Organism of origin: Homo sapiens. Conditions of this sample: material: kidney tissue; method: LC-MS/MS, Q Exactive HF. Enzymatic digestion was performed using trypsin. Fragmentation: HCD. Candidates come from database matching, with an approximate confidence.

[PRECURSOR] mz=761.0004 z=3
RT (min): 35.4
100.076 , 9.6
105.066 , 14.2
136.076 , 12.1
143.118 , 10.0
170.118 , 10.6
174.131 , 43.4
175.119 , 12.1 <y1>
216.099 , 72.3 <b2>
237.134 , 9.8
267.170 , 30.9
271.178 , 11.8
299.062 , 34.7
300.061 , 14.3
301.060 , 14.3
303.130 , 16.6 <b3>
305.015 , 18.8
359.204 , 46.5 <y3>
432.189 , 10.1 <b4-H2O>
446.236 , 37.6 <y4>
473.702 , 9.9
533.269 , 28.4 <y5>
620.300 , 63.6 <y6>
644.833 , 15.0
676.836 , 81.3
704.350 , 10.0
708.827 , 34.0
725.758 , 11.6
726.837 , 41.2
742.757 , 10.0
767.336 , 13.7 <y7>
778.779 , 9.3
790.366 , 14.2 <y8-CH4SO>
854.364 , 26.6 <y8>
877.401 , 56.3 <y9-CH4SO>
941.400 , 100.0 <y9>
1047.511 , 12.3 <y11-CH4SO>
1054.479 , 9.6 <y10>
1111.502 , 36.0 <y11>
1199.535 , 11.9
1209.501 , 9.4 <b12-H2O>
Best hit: SQSFNTDTTTSGISSM[Oxidation]SSSPSR (almost certain, 99%)
Mods: oxidation on M16
Molecular formula: C89H145N27O41S
Precursor mass error: -0.8 ppm
Source protein: Rapamycin-insensitive companion of mTOR (RICTOR, Q6R327)